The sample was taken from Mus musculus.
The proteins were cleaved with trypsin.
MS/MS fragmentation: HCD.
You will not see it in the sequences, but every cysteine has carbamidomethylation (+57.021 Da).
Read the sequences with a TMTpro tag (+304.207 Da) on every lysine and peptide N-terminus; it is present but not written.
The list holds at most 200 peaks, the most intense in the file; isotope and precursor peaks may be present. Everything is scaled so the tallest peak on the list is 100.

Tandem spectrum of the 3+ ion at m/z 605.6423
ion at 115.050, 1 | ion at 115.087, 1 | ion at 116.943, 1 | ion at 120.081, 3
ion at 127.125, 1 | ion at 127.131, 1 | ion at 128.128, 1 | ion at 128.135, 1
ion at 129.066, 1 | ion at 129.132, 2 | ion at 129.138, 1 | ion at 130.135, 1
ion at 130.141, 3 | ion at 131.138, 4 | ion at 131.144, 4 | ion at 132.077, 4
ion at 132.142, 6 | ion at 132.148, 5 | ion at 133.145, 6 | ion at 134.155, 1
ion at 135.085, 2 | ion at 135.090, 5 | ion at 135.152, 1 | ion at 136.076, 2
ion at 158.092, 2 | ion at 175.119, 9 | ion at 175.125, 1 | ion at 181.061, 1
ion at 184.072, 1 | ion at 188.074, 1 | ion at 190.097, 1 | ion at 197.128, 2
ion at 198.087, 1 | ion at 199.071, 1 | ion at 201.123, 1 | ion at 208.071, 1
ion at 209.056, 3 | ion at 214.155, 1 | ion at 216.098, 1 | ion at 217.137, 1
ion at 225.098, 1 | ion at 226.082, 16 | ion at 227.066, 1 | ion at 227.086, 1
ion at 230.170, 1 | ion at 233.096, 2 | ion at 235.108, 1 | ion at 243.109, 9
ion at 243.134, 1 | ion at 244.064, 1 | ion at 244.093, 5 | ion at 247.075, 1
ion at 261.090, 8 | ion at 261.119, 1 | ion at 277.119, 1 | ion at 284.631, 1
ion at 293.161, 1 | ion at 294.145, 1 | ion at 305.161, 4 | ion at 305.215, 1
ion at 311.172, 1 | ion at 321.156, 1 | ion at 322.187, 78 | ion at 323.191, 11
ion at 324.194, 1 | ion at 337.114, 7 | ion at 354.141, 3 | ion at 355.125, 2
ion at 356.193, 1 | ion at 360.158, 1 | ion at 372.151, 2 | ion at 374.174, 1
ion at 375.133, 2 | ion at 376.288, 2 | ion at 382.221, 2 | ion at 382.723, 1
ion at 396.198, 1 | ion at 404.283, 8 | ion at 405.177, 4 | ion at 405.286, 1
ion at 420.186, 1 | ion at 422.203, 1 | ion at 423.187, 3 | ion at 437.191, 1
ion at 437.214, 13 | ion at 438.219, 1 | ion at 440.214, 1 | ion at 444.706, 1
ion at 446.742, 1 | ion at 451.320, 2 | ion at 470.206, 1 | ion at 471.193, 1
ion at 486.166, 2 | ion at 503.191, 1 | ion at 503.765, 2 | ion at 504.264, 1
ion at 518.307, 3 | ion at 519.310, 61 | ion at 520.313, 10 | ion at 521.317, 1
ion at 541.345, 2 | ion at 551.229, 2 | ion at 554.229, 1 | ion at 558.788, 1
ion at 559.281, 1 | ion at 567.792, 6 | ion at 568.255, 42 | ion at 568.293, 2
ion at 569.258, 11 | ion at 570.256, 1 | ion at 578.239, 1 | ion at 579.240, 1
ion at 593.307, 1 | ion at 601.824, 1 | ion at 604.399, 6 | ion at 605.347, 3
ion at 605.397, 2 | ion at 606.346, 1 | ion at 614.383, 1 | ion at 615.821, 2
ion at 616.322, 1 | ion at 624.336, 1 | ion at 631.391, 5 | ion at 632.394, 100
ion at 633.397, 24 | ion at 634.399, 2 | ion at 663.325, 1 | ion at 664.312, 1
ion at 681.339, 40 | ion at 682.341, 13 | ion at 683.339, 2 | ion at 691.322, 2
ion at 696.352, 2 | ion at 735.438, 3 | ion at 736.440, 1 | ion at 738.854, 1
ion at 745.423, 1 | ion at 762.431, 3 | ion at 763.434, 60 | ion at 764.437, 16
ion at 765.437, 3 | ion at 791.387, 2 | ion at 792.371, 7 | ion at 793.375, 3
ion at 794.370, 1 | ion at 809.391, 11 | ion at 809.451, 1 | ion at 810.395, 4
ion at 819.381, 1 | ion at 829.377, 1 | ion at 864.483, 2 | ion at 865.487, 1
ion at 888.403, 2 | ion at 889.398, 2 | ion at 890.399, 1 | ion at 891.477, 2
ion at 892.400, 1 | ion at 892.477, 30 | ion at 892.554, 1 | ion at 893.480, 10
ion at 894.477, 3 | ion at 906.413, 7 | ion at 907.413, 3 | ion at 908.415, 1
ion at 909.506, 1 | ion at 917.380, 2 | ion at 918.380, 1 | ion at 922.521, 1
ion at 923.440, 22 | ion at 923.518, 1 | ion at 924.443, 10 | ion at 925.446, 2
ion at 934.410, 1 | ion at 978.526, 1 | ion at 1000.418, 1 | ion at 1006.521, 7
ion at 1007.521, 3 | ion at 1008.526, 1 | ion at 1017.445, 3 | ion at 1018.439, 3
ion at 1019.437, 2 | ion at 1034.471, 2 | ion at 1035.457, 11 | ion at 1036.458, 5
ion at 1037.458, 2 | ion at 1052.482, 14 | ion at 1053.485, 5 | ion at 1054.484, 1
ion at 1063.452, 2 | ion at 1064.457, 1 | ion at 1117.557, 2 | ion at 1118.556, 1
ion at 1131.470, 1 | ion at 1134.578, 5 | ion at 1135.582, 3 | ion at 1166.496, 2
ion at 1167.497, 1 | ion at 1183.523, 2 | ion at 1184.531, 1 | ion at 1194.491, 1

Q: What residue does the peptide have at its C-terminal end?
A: The residue is arginine (R).

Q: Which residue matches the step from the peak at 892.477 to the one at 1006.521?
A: The difference is 114.044, which corresponds to asparagine (N), residue mass 114.043.

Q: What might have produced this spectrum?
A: VDIMENQIMDFR
Match confidence: confident, 99%

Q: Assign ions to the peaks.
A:
* 632.394 = b3+
* 322.187 = y2+
* 519.310 = b2+
* 763.434 = b4+
* 568.255 = y4+
* 681.339 = y5+
* 892.477 = b5+
* 633.397 = b3+ iso1
* 923.440 = y7+
* 226.082 = int EN-H2O
* 764.437 = b4+ iso1
* 1052.482 = y8+
* 682.341 = y5+ iso1
* 437.214 = y3+
* 569.258 = y4+ iso1
* 323.191 = y2+ iso1
* 1035.457 = y8-NH3+
* 809.391 = y6+
* 924.443 = y7+ iso1
* 893.480 = b5+ iso1
* 520.313 = b2+ iso1
* 175.119 = y1+
* 243.109 = int NQ
* 261.090 = int ME
* 404.283 = b1+
* 906.413 = y7-NH3+
* 792.371 = y6-NH3+
* 1006.521 = b6+
* 132.142 = reporter ion
* 133.145 = reporter ion
* 1036.458 = y8-NH3+ iso1
* 1134.578 = b7+
* 132.148 = reporter ion
* 244.093 = int EN
* 1053.485 = y8+ iso1
* 810.395 = y6+ iso1
* 305.161 = y2-NH3+
* 131.138 = reporter ion
* 131.144 = reporter ion
* 354.141 = int ENQ-H2O
* 120.081 = imm F
* 1007.521 = b6+ iso1
* 735.438 = a4+
* 793.375 = y6-NH3+ iso1
* 130.141 = reporter ion
* 907.413 = y7-NH3+ iso1
* 894.477 = b5+ iso2
* 765.437 = b4+ iso2
* 1135.582 = b7+ iso1
* 925.446 = y7+ iso2
* 1117.557 = b7-NH3+
* 375.133 = int MEN
* 864.483 = a5+
* 1034.471 = y8-H2O+
* 683.339 = y5+ iso2
* 1183.523 = y9+
* 791.387 = y6-H2O+
* 158.092 = y1-NH3+
* 551.229 = y4-NH3+
* 634.399 = b3+ iso2
* 372.151 = int ENQ
* 233.096 = int ME-CO
* 376.288 = a1+
* 1037.458 = y8-NH3+ iso2
* 1166.496 = y9-NH3+
* 129.132 = reporter ion
* 978.526 = a6+
* 127.131 = reporter ion
* 305.215 = tag ion
* 128.135 = reporter ion
* 227.086 = int EN-H2O iso1
* 736.440 = a4+ iso1
* 570.256 = y4+ iso2
* 127.125 = reporter ion
* 356.193 = int NQI
* 396.198 = y6-H2O++
* 420.186 = y3-NH3+
* 1054.484 = y8+ iso2
* 247.075 = int MD
* 134.155 = reporter ion
* 360.158 = int DIM
* 438.219 = y3+ iso1
* 129.138 = reporter ion
* 745.423 = b4-H2O+
* 1184.531 = y9+ iso1
* 130.135 = reporter ion
* 324.194 = y2+ iso2
* 128.128 = reporter ion
* 1118.556 = b7-NH3+ iso1
* 908.415 = y7-NH3+ iso2
* 284.631 = y4++
* 405.286 = b1+ iso1
* 865.487 = a5+ iso1
* 1167.497 = y9-NH3+ iso1
* 521.317 = b2+ iso2
* 503.191 = int MENQ
* 135.152 = reporter ion
* 663.325 = y5-H2O+
* 1008.526 = b6+ iso2
* 664.312 = y5-NH3+
* 614.383 = b3-H2O+
* 374.174 = int IME
* 216.098 = int EN-CO

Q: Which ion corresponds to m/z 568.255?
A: Ion y4+ is the peak at m/z 568.255: the last 4 residues (MDFR), charge 1+.

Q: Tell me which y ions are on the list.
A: y1, y2, y3, y4, y5, y6, y7, y8 and y9.

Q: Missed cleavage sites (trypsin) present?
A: The peptide contains none.